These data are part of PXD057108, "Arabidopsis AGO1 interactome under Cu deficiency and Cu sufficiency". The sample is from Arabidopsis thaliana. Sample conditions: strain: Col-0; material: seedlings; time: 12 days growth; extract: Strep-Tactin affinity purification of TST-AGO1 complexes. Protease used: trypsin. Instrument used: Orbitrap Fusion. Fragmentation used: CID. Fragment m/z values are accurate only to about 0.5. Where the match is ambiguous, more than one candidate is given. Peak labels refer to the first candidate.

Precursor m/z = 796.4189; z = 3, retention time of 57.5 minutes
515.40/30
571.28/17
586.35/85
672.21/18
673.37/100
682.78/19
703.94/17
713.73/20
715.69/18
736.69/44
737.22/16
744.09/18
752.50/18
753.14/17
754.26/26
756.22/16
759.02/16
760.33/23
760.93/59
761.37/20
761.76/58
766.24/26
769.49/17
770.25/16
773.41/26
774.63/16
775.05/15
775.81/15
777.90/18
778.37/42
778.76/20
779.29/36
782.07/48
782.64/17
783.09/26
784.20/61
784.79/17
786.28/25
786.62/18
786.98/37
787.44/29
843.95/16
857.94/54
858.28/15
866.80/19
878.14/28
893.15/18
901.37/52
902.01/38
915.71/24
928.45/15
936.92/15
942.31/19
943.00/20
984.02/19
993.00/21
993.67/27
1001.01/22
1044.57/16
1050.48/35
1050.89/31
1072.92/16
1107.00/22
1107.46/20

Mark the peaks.
515.40 -> y4, 571.28 -> b5, 586.35 -> y5, 673.37 -> y6, 736.69 -> b13^2+, 786.62 -> y7 or y14-18^2+, 857.94 -> b15^2+, 901.37 -> b16^2+, 936.92 -> b17^2+, 993.00 -> y18^2+, 1001.01 -> b18^2+, 1044.57 -> y9, 1050.48 -> b19^2+, 1107.00 -> b20^2+

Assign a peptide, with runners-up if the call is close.
LEC[Carbamidomethyl]PAINKQFAAEEISAQVLR (high, 99%)